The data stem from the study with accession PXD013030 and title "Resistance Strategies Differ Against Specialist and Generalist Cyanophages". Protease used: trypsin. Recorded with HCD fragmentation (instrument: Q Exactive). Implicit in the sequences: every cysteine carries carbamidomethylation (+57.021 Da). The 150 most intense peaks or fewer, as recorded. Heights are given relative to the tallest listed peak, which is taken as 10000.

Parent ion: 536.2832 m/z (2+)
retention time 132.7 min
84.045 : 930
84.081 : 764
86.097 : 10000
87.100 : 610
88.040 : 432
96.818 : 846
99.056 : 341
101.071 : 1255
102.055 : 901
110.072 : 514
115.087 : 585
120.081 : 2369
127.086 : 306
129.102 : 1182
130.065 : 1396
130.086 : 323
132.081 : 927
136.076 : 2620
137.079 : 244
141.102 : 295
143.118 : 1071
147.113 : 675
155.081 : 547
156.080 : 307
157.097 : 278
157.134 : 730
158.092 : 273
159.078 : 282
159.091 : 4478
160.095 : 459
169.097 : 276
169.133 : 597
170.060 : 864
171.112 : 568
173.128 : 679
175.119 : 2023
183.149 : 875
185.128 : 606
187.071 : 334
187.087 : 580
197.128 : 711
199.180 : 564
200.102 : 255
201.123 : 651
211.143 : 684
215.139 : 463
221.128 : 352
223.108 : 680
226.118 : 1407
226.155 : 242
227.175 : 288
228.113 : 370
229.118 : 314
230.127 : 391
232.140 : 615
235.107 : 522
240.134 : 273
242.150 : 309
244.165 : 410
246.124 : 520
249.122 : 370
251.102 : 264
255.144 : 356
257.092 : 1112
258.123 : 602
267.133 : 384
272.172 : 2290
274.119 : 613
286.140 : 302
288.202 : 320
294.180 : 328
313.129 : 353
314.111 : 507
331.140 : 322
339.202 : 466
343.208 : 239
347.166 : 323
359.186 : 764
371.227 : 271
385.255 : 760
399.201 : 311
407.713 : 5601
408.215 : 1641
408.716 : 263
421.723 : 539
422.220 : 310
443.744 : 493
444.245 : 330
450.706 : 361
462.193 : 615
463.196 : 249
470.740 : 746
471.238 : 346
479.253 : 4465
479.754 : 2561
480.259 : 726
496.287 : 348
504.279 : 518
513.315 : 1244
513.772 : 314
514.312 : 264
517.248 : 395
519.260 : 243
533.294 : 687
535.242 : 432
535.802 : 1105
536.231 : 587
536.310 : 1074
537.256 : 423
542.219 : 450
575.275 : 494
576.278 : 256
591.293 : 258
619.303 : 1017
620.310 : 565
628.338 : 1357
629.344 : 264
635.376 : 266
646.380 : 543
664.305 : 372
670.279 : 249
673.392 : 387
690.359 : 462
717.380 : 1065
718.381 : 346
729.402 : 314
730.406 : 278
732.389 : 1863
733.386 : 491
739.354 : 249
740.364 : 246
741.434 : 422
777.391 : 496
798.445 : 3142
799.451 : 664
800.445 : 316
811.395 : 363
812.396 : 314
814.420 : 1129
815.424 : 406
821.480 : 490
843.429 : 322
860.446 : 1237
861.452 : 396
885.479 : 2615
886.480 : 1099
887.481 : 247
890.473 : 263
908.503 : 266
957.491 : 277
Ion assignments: 175.119 y1 +R, 272.172 y2 +P, 385.255 y3 +L, 513.315 y4 +Q, 628.338 y5 +D, 741.434 y6 +L, 798.445 y7 +G, 885.479 y8 +S, 274.119 b2 +WS, 331.140 b3 +G, 158.092 y1-NH3, 255.144 y2-NH3, 496.287 y4-NH3, 313.129 b3-H2O, 670.279 b6-NH3, 246.124 a2, 286.140 internal-GLD, 339.202 internal-QLP, 84.045 immonium Q-NH3, 86.097 immonium L/I, 88.040 immonium D, 101.071 immonium Q, 159.091 immonium W, 87.100 immonium L/I 13C, 160.095 immonium W 13C, 629.344 y5 13C, 799.451 y7 13C, 886.480 y8 13C, 887.481 y8 13C2
Ranked matches:
1) WSGLDQLPR | 99%
Matched intensity: 32%; Cleavages seen: 8 of 8; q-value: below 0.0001; Residues the ladder does not order: none